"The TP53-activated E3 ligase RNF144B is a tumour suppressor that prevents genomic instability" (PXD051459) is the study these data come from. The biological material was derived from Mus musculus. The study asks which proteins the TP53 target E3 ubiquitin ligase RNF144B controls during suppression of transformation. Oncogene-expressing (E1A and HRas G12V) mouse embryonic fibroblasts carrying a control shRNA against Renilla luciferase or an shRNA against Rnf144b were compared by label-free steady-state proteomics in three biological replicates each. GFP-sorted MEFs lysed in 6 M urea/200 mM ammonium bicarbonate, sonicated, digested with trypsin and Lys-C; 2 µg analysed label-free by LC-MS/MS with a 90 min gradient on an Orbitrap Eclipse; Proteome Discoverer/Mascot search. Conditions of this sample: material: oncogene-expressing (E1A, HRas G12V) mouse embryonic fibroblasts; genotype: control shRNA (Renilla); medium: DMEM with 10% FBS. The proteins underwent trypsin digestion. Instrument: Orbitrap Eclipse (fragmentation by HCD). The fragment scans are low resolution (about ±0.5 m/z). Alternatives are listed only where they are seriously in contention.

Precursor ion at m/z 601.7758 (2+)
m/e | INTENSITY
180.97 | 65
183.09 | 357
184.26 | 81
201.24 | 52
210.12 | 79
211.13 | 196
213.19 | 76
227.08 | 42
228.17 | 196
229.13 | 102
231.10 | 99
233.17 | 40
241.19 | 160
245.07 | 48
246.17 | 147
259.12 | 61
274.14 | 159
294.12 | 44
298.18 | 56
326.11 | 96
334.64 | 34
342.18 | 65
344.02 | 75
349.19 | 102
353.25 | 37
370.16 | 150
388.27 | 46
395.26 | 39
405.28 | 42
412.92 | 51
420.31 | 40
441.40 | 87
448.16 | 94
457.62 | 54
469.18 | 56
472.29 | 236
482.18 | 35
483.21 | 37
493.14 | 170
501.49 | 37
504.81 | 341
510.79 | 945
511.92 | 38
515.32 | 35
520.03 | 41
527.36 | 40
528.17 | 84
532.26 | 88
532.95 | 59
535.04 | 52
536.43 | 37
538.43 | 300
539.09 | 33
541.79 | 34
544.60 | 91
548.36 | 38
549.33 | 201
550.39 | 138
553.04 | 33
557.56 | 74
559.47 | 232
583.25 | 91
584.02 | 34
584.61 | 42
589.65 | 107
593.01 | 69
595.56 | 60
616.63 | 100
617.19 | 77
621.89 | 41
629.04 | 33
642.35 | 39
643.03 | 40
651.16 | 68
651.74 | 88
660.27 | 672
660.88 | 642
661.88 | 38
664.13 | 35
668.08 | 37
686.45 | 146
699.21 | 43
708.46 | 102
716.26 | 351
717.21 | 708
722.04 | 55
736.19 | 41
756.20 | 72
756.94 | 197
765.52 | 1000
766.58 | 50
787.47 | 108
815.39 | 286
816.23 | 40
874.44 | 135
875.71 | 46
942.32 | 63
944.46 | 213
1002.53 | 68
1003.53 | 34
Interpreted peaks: 246.17 -> y2 +VK, 472.29 -> y4 +PE, 716.26 -> y6 +DE, 815.39 -> y7 +V, 944.46 -> y8 +E, 259.12 -> b2 +EE, 388.27 -> b3 +E, 228.17 -> y2-H2O, 370.16 -> b3-H2O, 469.18 -> b4-H2O, 231.10 -> a2, 816.23 -> y7 M+1
First choice: EEEVDEPEVK (confidence 90%)
Modified residues: none
Formula: C50H79N11O23
Precursor mass error: +1.7 ppm
Matched intensity: 15%
Bond coverage: 5 of 9
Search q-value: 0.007
Protein's organism: Mus musculus
Observed mass: 1201.537 Da
Order not shown by the fragments: D5-E6, P7-E8, V9-K10